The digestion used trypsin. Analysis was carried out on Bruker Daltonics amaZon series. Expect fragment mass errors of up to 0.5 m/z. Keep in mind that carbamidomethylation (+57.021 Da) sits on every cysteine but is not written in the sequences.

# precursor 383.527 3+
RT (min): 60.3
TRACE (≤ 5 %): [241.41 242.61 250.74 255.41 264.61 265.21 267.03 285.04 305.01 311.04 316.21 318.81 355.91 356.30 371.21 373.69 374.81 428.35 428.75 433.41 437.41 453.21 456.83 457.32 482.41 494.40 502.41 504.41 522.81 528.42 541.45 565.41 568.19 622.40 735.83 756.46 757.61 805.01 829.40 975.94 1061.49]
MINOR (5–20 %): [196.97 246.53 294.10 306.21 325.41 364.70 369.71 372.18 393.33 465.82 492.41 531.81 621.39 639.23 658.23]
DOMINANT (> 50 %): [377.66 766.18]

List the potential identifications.
SMHTAEVVFK
P(correct): 99%

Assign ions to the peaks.
294.10 = y2+ | 393.33 = y3+ | 492.41 = y4+ | 621.39 = y5+ | 465.82 = y8++ | 1061.49 = y9+ | 356.30 = b3+ | 528.42 = b5+ | 639.23 = b6-H2O+ | 377.66 = precursor-H2O+++ | 622.40 = y5+ 13C

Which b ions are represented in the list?
b3 and b5.

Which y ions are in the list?
y2, y3, y4, y5, y8 and y9.

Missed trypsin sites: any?
Missed cleavages: none.

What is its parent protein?
Acyl-CoA dehydrogenase (acdA1, A0A975B665), residues 209 to 218.